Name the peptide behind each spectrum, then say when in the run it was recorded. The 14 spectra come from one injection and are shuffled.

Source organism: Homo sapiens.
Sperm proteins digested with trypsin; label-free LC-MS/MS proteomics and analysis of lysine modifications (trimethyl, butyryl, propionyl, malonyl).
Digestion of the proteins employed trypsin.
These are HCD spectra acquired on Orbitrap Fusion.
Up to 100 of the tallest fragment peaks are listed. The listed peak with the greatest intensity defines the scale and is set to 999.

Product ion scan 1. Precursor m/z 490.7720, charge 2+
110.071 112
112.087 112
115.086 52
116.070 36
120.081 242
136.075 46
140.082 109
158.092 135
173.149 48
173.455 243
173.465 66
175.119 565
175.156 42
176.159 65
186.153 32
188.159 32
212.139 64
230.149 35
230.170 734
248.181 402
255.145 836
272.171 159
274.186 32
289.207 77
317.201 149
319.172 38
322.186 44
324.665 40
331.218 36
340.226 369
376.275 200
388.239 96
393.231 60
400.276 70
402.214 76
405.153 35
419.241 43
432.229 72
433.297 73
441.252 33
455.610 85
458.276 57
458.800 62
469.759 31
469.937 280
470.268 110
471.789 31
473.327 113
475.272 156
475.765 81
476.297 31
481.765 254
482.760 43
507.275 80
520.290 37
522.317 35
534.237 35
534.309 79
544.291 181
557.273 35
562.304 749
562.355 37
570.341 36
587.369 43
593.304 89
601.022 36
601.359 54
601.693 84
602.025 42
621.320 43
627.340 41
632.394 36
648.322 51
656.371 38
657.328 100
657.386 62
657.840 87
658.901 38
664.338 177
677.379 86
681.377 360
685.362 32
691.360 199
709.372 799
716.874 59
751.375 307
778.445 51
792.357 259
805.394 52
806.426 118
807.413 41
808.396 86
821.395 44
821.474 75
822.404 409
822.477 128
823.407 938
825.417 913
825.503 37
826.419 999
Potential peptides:
  (+229.16)-SASSFPR - confident
Identified fragments:
* 175.119 = y1
* 272.171 = y2
* 419.241 = y3
* 593.304 = y5
* 664.338 = y6
* 317.201 = b1
* 388.239 = b2
* 475.272 = b3
* 562.304 = b4
* 709.372 = b5
* 806.426 = b6
* 158.092 = y1-NH3
* 255.145 = y2-NH3
* 402.214 = y3-NH3
* 544.291 = b4-H2O
* 691.360 = b5-H2O
* 289.207 = a1
* 534.309 = a4
* 681.377 = a5
* 481.765 = precursor-H2O++
* 112.087 = immonium R-NH3
* 120.081 = immonium F
* 230.170 = tag ion
tR = 14.3 min

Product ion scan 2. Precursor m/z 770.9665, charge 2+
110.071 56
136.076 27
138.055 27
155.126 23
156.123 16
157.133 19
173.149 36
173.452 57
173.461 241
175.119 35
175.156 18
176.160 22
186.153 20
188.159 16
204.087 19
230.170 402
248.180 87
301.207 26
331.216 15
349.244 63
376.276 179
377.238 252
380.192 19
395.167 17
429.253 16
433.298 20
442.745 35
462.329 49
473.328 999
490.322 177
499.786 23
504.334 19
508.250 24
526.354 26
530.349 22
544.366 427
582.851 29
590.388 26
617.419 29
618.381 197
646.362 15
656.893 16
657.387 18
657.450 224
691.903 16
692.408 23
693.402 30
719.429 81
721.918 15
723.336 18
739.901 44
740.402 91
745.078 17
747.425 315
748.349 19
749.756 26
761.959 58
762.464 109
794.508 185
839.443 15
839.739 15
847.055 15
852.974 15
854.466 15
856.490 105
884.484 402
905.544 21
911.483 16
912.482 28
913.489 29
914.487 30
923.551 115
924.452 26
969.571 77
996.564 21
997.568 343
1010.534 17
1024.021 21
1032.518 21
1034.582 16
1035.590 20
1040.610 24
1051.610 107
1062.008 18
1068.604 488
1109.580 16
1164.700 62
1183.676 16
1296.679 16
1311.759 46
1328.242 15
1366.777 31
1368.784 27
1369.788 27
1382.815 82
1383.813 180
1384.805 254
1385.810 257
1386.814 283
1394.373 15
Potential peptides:
  (+229.16)-FLQEHLAPK(+229.16) - confident
Identified fragments:
* 376.276 = y1
* 473.328 = y2
* 544.366 = y3
* 657.450 = y4
* 794.508 = y5
* 923.551 = y6
* 1051.610 = y7
* 1164.700 = y8
* 582.851 = y8++
* 377.238 = b1
* 490.322 = b2
* 618.381 = b3
* 747.425 = b4
* 884.484 = b5
* 442.745 = b5++
* 997.568 = b6
* 1068.604 = b7
* 526.354 = y3-H2O
* 905.544 = y6-H2O
* 1034.582 = y7-NH3
* 349.244 = a1
* 462.329 = a2
* 590.388 = a3
* 719.429 = a4
* 856.490 = a5
* 969.571 = a6
* 1040.610 = a7
* 761.959 = precursor-H2O++
* 380.192 = internal EHL
* 395.167 = internal QEH
* 508.250 = internal LQEH
* 110.071 = immonium H
* 230.170 = tag ion
* 1035.590 = y7-NH3 iso1
tR = 22.3 min

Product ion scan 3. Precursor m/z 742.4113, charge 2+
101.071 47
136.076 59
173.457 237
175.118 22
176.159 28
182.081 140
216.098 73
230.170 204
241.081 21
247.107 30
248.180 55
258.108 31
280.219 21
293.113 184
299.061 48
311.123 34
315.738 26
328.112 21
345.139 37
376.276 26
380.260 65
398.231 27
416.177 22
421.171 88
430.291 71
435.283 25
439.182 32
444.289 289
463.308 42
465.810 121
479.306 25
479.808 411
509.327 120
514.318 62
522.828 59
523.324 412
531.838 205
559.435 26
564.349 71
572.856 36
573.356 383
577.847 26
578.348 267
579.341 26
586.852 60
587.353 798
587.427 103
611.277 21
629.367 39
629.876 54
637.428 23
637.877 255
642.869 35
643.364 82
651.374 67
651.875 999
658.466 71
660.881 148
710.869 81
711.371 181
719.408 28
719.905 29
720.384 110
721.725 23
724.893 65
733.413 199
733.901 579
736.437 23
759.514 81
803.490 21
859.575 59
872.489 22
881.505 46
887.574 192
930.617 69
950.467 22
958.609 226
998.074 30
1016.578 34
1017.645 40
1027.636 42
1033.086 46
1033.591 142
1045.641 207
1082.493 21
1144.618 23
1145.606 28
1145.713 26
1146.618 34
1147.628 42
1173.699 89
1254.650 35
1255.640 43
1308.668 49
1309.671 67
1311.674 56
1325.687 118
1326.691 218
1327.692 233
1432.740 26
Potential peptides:
  (+229.16)-K(+229.16)ATQASQEY - confident
Identified fragments:
* 182.081 = y1
* 311.123 = y2
* 439.182 = y3
* 587.427 = b1
* 658.466 = b2
* 759.514 = b3
* 887.574 = b4
* 444.289 = b4++
* 958.609 = b5
* 479.808 = b5++
* 1045.641 = b6
* 523.324 = b6++
* 1173.699 = b7
* 587.353 = b7++
* 651.875 = b8++
* 293.113 = y2-H2O
* 421.171 = y3-H2O
* 435.283 = b4-H2O++
* 1027.636 = b6-H2O
* 514.318 = b6-H2O++
* 578.348 = b7-H2O++
* 642.869 = b8-H2O++
* 643.364 = b8-NH3++
* 559.435 = a1
* 859.575 = a4
* 930.617 = a5
* 1017.645 = a6
* 733.413 = precursor-H2O++
* 733.901 = precursor-NH3++
* 216.098 = internal SQ
* 258.108 = internal QE
* 345.139 = internal SQE
* 416.177 = internal ASQE
* 101.071 = immonium Q
* 136.076 = immonium Y
* 230.170 = tag ion
tR = 14.1 min

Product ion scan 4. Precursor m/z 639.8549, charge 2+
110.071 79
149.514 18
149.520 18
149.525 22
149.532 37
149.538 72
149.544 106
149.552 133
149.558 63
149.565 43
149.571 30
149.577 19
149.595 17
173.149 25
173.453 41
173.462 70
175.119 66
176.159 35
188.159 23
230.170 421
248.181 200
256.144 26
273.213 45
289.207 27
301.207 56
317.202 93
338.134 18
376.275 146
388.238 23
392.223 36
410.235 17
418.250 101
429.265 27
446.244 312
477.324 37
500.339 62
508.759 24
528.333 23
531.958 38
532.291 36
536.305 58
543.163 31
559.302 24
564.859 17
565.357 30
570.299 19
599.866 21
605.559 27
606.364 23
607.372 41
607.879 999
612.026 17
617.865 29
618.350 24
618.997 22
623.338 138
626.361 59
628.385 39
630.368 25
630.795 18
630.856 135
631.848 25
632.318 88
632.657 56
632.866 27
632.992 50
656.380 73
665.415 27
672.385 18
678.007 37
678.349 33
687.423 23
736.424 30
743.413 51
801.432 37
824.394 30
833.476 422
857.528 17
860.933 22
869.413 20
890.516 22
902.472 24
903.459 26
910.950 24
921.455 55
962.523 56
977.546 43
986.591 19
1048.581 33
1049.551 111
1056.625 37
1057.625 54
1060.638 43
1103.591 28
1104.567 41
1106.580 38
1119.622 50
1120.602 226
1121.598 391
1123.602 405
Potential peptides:
  (+229.16)-SEPISC(+57.02)K(+229.16) - fairly confident
Identified fragments:
* 376.275 = y1
* 536.305 = y2
* 623.338 = y3
* 736.424 = y4
* 833.476 = y5
* 962.523 = y6
* 317.202 = b1
* 446.244 = b2
* 656.380 = b4
* 743.413 = b5
* 289.207 = a1
* 418.250 = a2
* 628.385 = a4
* 630.856 = precursor-H2O++
* 230.170 = tag ion
Another precursor seems to contribute: (+229.16)-ASGNLETK(+229.16), charge 2, m/z 639.38; its peaks: b2 388.238, y2 477.324, b4 559.302, y3 606.364, b5 672.385, b6 801.432, y6 890.516, b7 902.472, y7 977.546
tR = 15.2 min

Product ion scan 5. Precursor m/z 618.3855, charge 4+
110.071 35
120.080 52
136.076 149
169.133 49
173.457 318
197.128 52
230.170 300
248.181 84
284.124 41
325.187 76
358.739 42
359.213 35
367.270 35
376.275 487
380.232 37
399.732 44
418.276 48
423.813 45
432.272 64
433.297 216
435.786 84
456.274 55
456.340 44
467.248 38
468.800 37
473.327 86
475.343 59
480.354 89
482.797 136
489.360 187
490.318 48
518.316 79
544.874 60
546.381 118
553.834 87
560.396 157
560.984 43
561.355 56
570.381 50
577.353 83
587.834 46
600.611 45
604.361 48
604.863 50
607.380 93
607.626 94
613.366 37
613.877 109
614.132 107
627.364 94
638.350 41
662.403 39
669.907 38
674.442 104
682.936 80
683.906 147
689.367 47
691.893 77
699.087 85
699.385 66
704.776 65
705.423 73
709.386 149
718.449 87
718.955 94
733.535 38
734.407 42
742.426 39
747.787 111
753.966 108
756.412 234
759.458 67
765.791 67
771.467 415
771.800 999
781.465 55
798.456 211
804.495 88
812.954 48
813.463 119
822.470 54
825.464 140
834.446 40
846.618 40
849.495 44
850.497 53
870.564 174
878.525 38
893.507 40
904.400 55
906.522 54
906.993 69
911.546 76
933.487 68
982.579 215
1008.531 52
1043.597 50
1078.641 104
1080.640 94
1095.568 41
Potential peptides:
  (+229.16)-EK(+229.16)FTAAEFEILK(+229.16)K(+229.16) - confident
Identified fragments:
* 376.275 = y1
* 733.535 = y2
* 367.270 = y2++
* 846.618 = y3
* 423.813 = y3++
* 480.354 = y4++
* 544.874 = y5++
* 682.936 = y7++
* 718.449 = y8++
* 753.966 = y9++
* 804.495 = y10++
* 704.776 = y12+++
* 359.213 = b1
* 358.739 = b2++
* 432.272 = b3++
* 482.797 = b4++
* 518.316 = b5++
* 553.834 = b6++
* 691.893 = b8++
* 756.412 = b9++
* 812.954 = b10++
* 699.087 = b12+++
* 613.877 = precursor-H2O++++
* 614.132 = precursor-NH3++++
* 120.080 = immonium F
* 230.170 = tag ion
* 718.955 = y8++ iso1
tR = 28.2 min

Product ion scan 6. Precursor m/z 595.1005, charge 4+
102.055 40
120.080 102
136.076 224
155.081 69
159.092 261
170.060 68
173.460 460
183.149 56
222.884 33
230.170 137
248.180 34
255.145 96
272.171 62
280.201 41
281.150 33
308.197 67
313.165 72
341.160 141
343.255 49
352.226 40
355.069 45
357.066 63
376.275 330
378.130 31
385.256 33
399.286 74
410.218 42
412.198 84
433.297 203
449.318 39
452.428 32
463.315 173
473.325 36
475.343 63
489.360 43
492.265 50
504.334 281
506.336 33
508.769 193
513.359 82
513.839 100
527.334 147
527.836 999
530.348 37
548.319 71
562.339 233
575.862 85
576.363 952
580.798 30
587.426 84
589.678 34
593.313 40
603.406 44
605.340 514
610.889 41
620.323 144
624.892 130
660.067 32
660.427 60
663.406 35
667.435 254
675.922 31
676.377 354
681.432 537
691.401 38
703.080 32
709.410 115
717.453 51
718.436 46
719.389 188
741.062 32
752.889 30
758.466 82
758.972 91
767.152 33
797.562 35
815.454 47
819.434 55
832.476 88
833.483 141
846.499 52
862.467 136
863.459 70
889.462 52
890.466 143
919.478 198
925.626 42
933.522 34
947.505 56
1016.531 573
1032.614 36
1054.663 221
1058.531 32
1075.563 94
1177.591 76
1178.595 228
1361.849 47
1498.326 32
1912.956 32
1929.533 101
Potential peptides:
  (+229.16)-K(+229.16)PLQEPPIPGWAGYLPR - confident
Identified fragments:
* 272.171 = y2
* 385.256 = y3
* 548.319 = y4
* 605.340 = y5
* 676.377 = y6
* 919.478 = y8
* 1016.531 = y9
* 508.769 = y9++
* 587.426 = b1
* 797.562 = b3
* 399.286 = b3++
* 925.626 = b4
* 463.315 = b4++
* 1054.663 = b5
* 527.836 = b5++
* 576.363 = b6++
* 624.892 = b7++
* 1361.849 = b8
* 681.432 = b8++
* 758.466 = b10++
* 255.145 = y2-NH3
* 155.081 = internal PG
* 308.197 = internal PPI
* 341.160 = internal PGW
* 412.198 = internal PGWA
* 102.055 = immonium E
* 136.076 = immonium Y
* 159.092 = immonium W
* 230.170 = tag ion
* 758.972 = b10++ iso1
tR = 30.6 min

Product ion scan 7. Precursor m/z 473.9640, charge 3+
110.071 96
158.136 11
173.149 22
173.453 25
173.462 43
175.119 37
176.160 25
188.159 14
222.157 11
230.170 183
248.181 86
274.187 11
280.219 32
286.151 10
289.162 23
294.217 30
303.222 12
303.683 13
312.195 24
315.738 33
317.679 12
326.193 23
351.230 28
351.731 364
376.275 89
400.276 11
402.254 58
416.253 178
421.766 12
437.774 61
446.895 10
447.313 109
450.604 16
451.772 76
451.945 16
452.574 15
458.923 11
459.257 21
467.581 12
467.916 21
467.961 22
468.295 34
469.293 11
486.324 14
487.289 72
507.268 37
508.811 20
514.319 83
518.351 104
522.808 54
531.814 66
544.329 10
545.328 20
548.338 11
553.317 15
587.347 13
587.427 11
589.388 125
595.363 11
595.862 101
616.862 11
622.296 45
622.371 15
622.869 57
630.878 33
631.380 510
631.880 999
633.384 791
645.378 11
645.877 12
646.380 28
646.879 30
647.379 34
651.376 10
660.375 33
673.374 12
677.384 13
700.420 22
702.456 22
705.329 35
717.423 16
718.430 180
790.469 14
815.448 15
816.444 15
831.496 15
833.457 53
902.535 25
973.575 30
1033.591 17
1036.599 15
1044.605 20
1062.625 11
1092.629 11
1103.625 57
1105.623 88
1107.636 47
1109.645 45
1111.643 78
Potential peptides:
  (+229.16)-K(+229.16)DEAAAK(+229.16) - confident
Identified fragments:
* 376.275 = y1
* 447.313 = y2
* 518.351 = y3
* 589.388 = y4
* 718.430 = y5
* 833.457 = y6
* 587.427 = b1
* 294.217 = b1++
* 702.456 = b2
* 351.731 = b2++
* 831.496 = b3
* 416.253 = b3++
* 902.535 = b4
* 451.772 = b4++
* 973.575 = b5
* 487.289 = b5++
* 1044.605 = b6
* 522.808 = b6++
* 700.420 = y5-H2O
* 815.448 = y6-H2O
* 467.961 = precursor-H2O+++
* 230.170 = tag ion
* 468.295 = precursor-H2O+++ iso1
* 816.444 = y6-H2O iso1
Another precursor seems to contribute: (+229.16)-VANHM(+15.99)DGFQR, charge 3, m/z 473.90; its peaks: y1 175.119, b2 400.276, y4 507.268, b3 514.319, y5 622.296, b4 651.376
tR = 11.6 min

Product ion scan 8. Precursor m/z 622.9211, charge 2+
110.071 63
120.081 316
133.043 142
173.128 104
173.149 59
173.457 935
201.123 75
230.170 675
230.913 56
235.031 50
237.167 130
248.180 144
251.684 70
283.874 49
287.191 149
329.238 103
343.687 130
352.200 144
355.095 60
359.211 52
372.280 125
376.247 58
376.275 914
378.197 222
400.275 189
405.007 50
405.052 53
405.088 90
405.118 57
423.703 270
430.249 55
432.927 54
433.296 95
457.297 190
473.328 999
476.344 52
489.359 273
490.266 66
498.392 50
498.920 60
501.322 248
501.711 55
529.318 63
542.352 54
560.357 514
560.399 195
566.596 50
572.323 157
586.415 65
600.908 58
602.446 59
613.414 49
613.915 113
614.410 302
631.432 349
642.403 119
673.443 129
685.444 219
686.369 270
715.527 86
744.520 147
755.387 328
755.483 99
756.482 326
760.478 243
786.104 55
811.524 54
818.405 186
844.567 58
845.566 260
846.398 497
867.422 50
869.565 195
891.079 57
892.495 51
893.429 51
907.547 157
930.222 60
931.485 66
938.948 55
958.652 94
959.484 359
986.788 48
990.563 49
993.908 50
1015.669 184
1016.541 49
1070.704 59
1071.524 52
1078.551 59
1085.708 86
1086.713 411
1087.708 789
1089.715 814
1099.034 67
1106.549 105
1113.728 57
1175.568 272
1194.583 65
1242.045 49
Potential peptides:
  (+229.16)-GLTLAALK(+229.16) - confident
Identified fragments:
* 376.275 = y1
* 489.359 = y2
* 560.399 = y3
* 631.432 = y4
* 744.520 = y5
* 845.566 = y6
* 958.652 = y7
* 287.191 = b1
* 400.275 = b2
* 501.322 = b3
* 614.410 = b4
* 685.444 = b5
* 756.482 = b6
* 869.565 = b7
* 372.280 = a2
* 473.328 = a3
* 586.415 = a4
* 613.915 = precursor-H2O++
* 230.170 = tag ion
Another precursor seems to contribute: (+229.16)-EAVLLLK(+229.16), charge 2, m/z 622.42; its peaks: b2 430.249, b3 529.318, y3 602.446, b4 642.403, y4 715.527, b5 755.483
tR = 28.4 min

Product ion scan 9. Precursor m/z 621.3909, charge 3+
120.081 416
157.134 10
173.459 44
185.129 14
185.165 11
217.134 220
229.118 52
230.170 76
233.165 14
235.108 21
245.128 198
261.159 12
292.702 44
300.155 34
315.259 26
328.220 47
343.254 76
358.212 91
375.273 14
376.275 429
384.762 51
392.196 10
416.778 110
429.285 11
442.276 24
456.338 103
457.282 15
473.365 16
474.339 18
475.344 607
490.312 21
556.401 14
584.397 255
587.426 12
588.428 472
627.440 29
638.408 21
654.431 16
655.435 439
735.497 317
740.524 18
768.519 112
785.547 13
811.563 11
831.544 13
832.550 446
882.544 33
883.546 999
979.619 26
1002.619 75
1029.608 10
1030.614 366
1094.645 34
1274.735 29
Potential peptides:
  (+229.16)-ILQAIDFPFLVK(+229.16) - confident
Identified fragments:
* 376.275 = y1
* 475.344 = y2
* 588.428 = y3
* 735.497 = y4
* 832.550 = y5
* 416.778 = y5++
* 979.619 = y6
* 490.312 = y6++
* 1094.645 = y7
* 343.254 = b1
* 456.338 = b2
* 584.397 = b3
* 655.435 = b4
* 768.519 = b5
* 883.546 = b6
* 1030.614 = b7
* 1274.735 = b9
* 638.408 = b4-NH3
* 315.259 = a1
* 556.401 = a3
* 627.440 = a4
* 740.524 = a5
* 1002.619 = a7
* 157.134 = internal AI-CO
* 185.129 = internal AI
* 217.134 = internal FP-CO
* 229.118 = internal ID
* 233.165 = internal FL-CO
* 245.128 = internal FP
* 261.159 = internal FL
* 300.155 = internal AID
* 358.212 = internal PFL
* 392.196 = internal FPF
* 457.282 = internal PFLV
* 120.081 = immonium F
* 230.170 = tag ion
tR = 37.4 min

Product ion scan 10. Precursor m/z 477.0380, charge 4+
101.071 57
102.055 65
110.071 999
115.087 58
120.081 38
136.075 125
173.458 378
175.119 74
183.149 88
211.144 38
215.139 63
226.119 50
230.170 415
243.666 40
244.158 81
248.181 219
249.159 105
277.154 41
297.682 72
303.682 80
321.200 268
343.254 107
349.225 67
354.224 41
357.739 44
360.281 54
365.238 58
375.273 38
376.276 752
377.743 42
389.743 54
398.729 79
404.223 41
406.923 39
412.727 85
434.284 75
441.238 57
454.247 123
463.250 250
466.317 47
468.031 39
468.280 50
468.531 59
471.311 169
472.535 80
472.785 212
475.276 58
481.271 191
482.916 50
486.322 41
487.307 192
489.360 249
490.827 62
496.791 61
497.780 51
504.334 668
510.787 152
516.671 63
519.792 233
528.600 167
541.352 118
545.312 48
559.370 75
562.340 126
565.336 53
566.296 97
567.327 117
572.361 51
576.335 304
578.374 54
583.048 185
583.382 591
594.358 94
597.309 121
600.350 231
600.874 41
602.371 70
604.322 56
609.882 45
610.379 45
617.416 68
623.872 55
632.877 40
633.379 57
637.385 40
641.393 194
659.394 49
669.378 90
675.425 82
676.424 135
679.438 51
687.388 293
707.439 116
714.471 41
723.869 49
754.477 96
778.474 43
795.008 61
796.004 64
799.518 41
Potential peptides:
  (+229.16)-LQESHTLLLHQK(+229.16) - confident
Identified fragments:
* 376.276 = y1
* 504.334 = y2
* 641.393 = y3
* 321.200 = y3++
* 754.477 = y4
* 377.743 = y4++
* 434.284 = y5++
* 490.827 = y6++
* 541.352 = y7++
* 609.882 = y8++
* 406.923 = y8+++
* 343.254 = b1
* 471.311 = b2
* 600.350 = b3
* 687.388 = b4
* 412.727 = b5++
* 463.250 = b6++
* 519.792 = b7++
* 576.335 = b8++
* 632.877 = b9++
* 486.322 = y2-H2O
* 487.307 = y2-NH3
* 244.158 = y2-NH3++
* 600.874 = y8-H2O++
* 669.378 = b4-H2O
* 454.247 = b6-H2O++
* 510.787 = b7-H2O++
* 567.327 = b8-H2O++
* 623.872 = b9-H2O++
* 572.361 = a3
* 659.394 = a4
* 472.535 = precursor-H2O++++
* 472.785 = precursor-NH3++++
* 215.139 = internal TL
* 101.071 = immonium Q
* 102.055 = immonium E
* 110.071 = immonium H
* 230.170 = tag ion
* 610.379 = y8++ iso1
* 633.379 = b9++ iso1
tR = 19.0 min

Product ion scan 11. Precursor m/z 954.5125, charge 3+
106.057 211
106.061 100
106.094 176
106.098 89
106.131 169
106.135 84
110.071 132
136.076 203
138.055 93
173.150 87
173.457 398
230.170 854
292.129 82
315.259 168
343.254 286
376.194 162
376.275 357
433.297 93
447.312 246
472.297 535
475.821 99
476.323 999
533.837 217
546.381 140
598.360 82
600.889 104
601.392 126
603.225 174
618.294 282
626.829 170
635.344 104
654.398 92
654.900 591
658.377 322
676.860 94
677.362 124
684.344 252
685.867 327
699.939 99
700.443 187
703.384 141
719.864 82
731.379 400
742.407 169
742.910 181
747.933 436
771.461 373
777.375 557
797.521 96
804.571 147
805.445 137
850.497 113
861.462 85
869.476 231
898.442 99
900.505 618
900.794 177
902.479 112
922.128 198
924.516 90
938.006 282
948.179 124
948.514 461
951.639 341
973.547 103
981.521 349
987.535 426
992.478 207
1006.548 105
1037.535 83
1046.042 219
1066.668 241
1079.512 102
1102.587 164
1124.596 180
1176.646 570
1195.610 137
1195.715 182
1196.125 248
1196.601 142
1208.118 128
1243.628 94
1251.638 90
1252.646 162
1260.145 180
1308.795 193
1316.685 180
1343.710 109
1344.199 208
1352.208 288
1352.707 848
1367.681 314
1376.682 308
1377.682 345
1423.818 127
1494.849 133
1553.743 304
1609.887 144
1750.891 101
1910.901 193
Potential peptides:
  (+229.16)-IEWLESHQDADIEDFK(+229.16)AK(+229.16) - confident
Identified fragments:
* 376.275 = y1
* 447.312 = y2
* 804.571 = y3
* 951.639 = y4
* 476.323 = y4++
* 1066.668 = y5
* 533.837 = y5++
* 1195.715 = y6
* 598.360 = y6++
* 1308.795 = y7
* 654.900 = y7++
* 1423.818 = y8
* 1494.849 = y9
* 747.933 = y9++
* 1609.887 = y10
* 805.445 = y10++
* 869.476 = y11++
* 938.006 = y12++
* 981.521 = y13++
* 1046.042 = y14++
* 1102.587 = y15++
* 1260.145 = y17++
* 343.254 = b1
* 472.297 = b2
* 658.377 = b3
* 771.461 = b4
* 900.505 = b5
* 987.535 = b6
* 1124.596 = b7
* 1252.646 = b8
* 626.829 = b8++
* 1367.681 = b9
* 684.344 = b9++
* 719.864 = b10++
* 1553.743 = b11
* 777.375 = b11++
* 898.442 = b13++
* 1910.901 = b14
* 1208.118 = b16++
* 1243.628 = b17++
* 1037.535 = y14-NH3++
* 1251.638 = y17-NH3++
* 315.259 = a1
* 948.514 = precursor-H2O+++
* 110.071 = immonium H
* 230.170 = tag ion
tR = 29.1 min

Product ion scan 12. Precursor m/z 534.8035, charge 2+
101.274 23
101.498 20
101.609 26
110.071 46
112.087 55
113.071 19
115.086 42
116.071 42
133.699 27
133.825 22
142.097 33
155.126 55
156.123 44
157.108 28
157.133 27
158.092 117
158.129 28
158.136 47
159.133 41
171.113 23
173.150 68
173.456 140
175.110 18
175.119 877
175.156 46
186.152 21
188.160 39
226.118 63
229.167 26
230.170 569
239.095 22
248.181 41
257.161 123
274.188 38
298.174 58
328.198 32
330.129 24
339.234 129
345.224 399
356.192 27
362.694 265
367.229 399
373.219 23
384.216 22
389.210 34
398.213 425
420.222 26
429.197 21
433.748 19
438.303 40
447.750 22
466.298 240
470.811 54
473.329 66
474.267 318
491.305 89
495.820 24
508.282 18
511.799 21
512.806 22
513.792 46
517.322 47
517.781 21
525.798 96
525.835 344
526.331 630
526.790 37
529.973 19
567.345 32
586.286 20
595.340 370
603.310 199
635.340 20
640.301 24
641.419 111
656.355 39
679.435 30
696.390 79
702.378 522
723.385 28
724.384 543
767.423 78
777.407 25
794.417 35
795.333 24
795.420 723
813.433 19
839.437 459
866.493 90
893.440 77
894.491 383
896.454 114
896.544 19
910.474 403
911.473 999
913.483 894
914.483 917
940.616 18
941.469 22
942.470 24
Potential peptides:
  (+229.16)-HVEEAVR - confident
Identified fragments:
* 175.119 = y1
* 274.188 = y2
* 345.224 = y3
* 474.267 = y4
* 603.310 = y5
* 702.378 = y6
* 367.229 = b1
* 466.298 = b2
* 595.340 = b3
* 724.384 = b4
* 362.694 = b4++
* 795.420 = b5
* 398.213 = b5++
* 894.491 = b6
* 447.750 = b6++
* 157.108 = y1-H2O
* 158.092 = y1-NH3
* 257.161 = y2-NH3
* 328.198 = y3-NH3
* 586.286 = y5-NH3
* 777.407 = b5-H2O
* 389.210 = b5-H2O++
* 339.234 = a1
* 438.303 = a2
* 567.345 = a3
* 696.390 = a4
* 767.423 = a5
* 866.493 = a6
* 525.798 = precursor-H2O++
* 171.113 = internal AV
* 330.129 = internal EEA
* 429.197 = internal VEEA
* 110.071 = immonium H
* 112.087 = immonium R-NH3
* 230.170 = tag ion
tR = 9.2 min

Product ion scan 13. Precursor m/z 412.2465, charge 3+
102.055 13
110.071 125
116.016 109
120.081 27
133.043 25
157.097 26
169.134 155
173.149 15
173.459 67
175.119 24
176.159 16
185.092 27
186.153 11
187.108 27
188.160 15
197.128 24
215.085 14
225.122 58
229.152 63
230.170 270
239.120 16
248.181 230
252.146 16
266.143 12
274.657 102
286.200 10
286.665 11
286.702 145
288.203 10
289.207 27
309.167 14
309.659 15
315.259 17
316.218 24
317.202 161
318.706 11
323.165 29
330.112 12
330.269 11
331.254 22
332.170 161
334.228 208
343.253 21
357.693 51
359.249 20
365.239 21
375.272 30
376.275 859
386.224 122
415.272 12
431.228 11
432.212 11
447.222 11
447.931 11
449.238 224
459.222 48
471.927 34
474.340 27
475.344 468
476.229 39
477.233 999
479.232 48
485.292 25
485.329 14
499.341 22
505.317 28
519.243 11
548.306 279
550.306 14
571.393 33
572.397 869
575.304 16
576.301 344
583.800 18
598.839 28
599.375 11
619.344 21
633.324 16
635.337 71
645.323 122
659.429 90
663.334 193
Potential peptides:
  (+229.16)-SC(+57.02)VSPVK(+229.16) - confident
Identified fragments:
* 376.275 = y1
* 475.344 = y2
* 572.397 = y3
* 286.702 = y3++
* 659.429 = y4
* 317.202 = b1
* 477.233 = b2
* 576.301 = b3
* 663.334 = b4
* 359.249 = y1-NH3
* 459.222 = b2-H2O
* 645.323 = b4-H2O
* 289.207 = a1
* 449.238 = a2
* 548.306 = a3
* 635.337 = a4
* 157.097 = internal SP-CO
* 169.134 = internal PV-CO
* 185.092 = internal SP
* 187.108 = internal VS
* 197.128 = internal PV
* 133.043 = immonium C(cam)
* 230.170 = tag ion
tR = 15.7 min

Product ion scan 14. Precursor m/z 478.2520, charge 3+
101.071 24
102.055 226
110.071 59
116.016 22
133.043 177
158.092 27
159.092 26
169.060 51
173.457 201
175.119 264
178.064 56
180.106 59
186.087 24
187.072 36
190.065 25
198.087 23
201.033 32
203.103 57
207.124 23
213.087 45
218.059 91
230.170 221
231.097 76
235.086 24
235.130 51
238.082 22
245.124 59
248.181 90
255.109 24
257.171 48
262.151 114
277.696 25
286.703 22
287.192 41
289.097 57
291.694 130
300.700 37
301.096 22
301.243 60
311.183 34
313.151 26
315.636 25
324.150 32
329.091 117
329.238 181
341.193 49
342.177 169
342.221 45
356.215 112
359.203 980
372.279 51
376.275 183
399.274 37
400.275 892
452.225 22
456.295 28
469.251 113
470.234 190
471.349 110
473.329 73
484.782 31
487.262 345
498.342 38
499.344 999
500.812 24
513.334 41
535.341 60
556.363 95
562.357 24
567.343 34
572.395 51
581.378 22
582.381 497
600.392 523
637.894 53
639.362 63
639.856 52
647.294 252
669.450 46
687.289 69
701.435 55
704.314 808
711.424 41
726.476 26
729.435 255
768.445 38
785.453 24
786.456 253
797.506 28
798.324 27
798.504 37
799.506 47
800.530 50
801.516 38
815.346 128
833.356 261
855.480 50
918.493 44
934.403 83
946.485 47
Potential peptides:
  (+229.16)-VAVTEGC(+57.02)QPSR - confident
Identified fragments:
* 175.119 = y1
* 262.151 = y2
* 359.203 = y3
* 180.106 = y3++
* 487.262 = y4
* 647.294 = y5
* 324.150 = y5++
* 704.314 = y6
* 833.356 = y7
* 934.403 = y8
* 329.238 = b1
* 400.275 = b2
* 499.344 = b3
* 600.392 = b4
* 729.435 = b5
* 786.456 = b6
* 946.485 = b7
* 158.092 = y1-NH3
* 245.124 = y2-NH3
* 341.193 = y3-H2O
* 342.177 = y3-NH3
* 469.251 = y4-H2O
* 470.234 = y4-NH3
* 235.130 = y4-H2O++
* 315.636 = y5-NH3++
* 687.289 = y6-NH3
* 815.346 = y7-H2O
* 582.381 = b4-H2O
* 711.424 = b5-H2O
* 768.445 = b6-H2O
* 301.243 = a1
* 372.279 = a2
* 471.349 = a3
* 572.395 = a4
* 701.435 = a5
* 918.493 = a7
* 169.060 = internal EG-H2O
* 187.072 = internal EG
* 190.065 = internal GC(+57.02)-CO
* 203.103 = internal TE-CO
* 213.087 = internal TE-H2O
* 218.059 = internal GC(+57.02)
* 231.097 = internal TE
* 289.097 = internal C(+57.02)Q
* 313.151 = internal QPS
* 101.071 = immonium Q
* 102.055 = immonium E
* 133.043 = immonium C(cam)
* 230.170 = tag ion
tR = 14.2 min